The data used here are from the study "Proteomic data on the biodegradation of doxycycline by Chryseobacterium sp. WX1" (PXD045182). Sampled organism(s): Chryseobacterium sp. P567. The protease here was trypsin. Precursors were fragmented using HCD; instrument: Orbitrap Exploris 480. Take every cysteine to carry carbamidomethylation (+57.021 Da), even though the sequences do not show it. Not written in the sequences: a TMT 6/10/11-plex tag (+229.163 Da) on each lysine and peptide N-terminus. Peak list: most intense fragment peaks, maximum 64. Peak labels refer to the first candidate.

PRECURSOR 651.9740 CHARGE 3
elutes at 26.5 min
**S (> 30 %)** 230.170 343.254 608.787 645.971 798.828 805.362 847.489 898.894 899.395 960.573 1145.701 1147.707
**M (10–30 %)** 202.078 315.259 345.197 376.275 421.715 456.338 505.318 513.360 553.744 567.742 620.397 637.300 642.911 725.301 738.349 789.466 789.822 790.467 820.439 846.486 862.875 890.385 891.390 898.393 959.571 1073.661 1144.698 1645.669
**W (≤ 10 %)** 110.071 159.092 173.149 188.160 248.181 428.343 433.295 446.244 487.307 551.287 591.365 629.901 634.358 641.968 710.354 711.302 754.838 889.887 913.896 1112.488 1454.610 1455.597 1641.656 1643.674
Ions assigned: immonium W (159.09) | whole tag (230.17) | b(1) (345.20) | y(1) (376.28) | b(2) (446.24) | y(2)-H2O (487.31) | y(2) (505.32) | y(8)++ (608.79) | y(3) (634.36) | prec-H2O+++ (645.97) | a(4) (710.35) | b(4) (738.35) | y(10)++ (754.84) | y(11)++ (805.36) | y(4) (820.44)
Proposed sequence: DTYESASEWEEK with a sodium ion in place of a proton (+21.982 Da); the site is not settled
Reliability: 0.90
Protein: Phosphoenolpyruvate carboxykinase (ATP) (pckA, A0A411DR61)
Protein positions: 491-502
Precursor neutral mass: 1952.900 Da